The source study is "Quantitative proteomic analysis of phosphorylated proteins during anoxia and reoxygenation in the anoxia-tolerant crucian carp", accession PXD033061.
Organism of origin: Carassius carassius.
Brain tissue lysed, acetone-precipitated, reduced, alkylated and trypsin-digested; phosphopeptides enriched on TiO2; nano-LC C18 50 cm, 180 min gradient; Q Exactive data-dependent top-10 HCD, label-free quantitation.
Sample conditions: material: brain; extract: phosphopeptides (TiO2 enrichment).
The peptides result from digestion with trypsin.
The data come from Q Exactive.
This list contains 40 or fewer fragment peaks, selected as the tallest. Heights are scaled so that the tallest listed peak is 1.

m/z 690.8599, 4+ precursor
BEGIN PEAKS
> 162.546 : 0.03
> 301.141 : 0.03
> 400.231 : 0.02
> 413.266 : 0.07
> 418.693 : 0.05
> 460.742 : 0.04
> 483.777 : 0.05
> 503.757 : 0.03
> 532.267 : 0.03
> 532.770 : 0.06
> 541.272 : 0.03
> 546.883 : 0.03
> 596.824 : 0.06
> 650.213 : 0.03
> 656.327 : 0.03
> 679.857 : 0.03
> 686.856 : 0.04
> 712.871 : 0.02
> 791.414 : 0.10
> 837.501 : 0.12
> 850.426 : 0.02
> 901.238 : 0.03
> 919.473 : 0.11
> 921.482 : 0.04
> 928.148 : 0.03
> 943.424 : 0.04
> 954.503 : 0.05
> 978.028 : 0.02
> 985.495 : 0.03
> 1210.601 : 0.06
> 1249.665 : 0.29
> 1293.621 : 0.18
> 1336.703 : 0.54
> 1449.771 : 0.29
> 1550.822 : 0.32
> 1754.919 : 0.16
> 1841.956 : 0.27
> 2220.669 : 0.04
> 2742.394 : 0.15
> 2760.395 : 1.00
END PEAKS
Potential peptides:
#1 TPARN[+0.9840]LHQSGFTLSGPEEAPIRPAGR [very likely]
Modifications: deamidation on N5
Calculated mass: 2759.4103 Da
Error: +0.1 ppm
Intensity explained: 61%
Backbone bonds with an ion: 13 of 25
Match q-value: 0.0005
Precursor neutral mass: 2759.410 Da
Order not fixed by the main ion series: T1-N5, L6-H7, P16-E17, A19-R22, P23-R26
Annotated peaks:
ion	m/z
y4	400.231
y9++	483.777
b9++	503.757
b10++	532.267
b5	541.272
y11++	596.824
b12++	656.327
b13++	712.871
b7	791.414
y8	837.501
b8	919.473
y18++	921.482
y19++	985.495
b11	1210.601
y12	1249.665
b12-H2O	1293.621
y13	1336.703
y14	1449.771
y15	1550.822
y17	1754.919
y18	1841.956